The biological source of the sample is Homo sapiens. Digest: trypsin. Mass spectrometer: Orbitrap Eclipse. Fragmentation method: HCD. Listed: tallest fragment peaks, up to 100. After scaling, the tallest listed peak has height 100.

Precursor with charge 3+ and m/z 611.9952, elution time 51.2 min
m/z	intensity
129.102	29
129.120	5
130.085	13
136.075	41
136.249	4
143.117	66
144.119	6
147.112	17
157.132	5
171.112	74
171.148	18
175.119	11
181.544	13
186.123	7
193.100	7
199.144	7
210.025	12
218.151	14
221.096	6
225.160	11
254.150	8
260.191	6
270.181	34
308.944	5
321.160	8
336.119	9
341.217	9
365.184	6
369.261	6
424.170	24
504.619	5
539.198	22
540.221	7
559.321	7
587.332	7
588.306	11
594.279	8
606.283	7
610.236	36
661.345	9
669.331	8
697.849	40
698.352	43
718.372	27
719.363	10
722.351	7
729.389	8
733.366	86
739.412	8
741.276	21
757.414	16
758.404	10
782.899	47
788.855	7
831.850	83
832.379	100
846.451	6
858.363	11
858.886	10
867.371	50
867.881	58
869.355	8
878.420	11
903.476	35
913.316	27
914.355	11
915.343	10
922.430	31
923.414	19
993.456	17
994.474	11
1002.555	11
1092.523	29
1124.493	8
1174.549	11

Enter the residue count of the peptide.
Its length is 19 residues.

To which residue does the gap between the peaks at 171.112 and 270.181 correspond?
Subtraction gives 99.069, which matches the residue mass of valine (V) (99.068).

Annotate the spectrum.
Y immonium	136.075
a2	143.117
a2 13C	144.119
b2	171.112
y1	175.119
b3	270.181
internal YGD	336.119
internal AVVA	341.217
y6	661.345
y13(2+)	669.331
y14(2+)	697.849
y14(2+) 13C	698.352
y7	718.372
y15(2+)	733.366
y16(2+)	782.899
y8	846.451
y9	903.476
y10	1002.555

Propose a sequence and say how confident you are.
VAVVAGYGDVGKGCAQALR
Certainty: 99%

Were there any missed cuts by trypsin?
1, C-terminal to K12.